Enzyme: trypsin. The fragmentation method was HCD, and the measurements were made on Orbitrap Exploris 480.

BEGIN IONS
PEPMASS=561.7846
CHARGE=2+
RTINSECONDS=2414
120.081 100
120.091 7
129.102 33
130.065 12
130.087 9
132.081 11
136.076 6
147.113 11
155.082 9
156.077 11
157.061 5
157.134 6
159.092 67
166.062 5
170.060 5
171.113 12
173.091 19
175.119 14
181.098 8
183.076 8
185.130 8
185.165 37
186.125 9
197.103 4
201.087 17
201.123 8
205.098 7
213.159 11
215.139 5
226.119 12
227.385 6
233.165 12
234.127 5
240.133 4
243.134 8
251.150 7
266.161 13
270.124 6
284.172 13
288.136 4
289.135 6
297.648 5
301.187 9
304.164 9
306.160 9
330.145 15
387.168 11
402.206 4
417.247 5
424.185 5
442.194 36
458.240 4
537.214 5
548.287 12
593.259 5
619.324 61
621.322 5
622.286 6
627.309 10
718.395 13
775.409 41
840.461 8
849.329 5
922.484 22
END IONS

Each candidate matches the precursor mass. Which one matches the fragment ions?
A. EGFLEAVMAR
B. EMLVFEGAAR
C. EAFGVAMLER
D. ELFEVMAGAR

EAFGVAMLER, option C.

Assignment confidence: firm, 99%
Fragment annotation: 175.119 [y1]; 304.164 [y2]; 417.247 [y3]; 548.287 [y4]; 619.324 [y5]; 718.395 [y6]; 775.409 [y7]; 922.484 [y8]; 201.087 [b2]; 183.076 [b2-H2O]; 330.145 [b3-H2O]; 387.168 [b4-H2O]; 173.091 [a2]; 120.081 [F immonium]